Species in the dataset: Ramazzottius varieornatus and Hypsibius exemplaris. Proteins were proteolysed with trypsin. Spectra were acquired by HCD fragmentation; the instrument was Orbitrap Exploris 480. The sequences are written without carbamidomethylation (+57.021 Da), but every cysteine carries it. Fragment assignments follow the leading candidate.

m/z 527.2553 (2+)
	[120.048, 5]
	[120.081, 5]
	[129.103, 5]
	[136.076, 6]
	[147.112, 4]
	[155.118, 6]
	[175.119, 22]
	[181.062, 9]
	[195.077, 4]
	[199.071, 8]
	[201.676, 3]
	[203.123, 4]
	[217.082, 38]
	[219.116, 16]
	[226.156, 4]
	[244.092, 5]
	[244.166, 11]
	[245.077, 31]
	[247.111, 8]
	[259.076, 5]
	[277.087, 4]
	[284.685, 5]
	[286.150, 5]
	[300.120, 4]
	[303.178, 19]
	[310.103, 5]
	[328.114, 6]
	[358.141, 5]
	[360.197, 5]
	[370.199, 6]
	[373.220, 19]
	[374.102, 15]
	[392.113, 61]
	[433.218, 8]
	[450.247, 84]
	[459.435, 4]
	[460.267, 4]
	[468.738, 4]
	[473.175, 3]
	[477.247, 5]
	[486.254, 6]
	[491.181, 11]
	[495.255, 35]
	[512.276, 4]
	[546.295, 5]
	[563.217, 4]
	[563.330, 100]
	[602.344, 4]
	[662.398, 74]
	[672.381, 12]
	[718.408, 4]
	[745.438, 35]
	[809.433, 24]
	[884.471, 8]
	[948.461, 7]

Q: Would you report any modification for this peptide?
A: Yes, it carries oxidation on M3.

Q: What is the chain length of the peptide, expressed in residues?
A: Residue count: 8.

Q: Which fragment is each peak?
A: {"Imm-F": 120.081, "y1": 175.119, "a2": 217.082, "internal M[Oxidation]V-CO": 219.116, "b2": 245.077, "internal M[Oxidation]V": 247.111, "internal EM[Oxidation]-H2O": 259.076, "internal EM[Oxidation]": 277.087, "y2-NH3": 286.150, "y2": 303.178, "b3-CH4SO": 328.114, "internal M[Oxidation]VI": 360.197, "b3-H2O": 374.102, "b3": 392.113, "y3-NH3": 433.218, "y3": 450.247, "b4-H2O": 473.175, "b4": 491.181, "p-CH4SO++": 495.255, "y4": 563.330, "y5": 662.398, "y6-CH4SO": 745.438, "y6": 809.433}

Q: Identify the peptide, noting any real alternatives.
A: DEM[Oxidation]VIFQR (prob. 99%)

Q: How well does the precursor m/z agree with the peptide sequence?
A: Theoretical m/z = 527.2553, thus error = 0.0 ppm.

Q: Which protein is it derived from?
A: P-type domain-containing protein (RvY_18278-1, A0A1D1W6V6, Ramazzottius varieornatus), residues 787 to 794.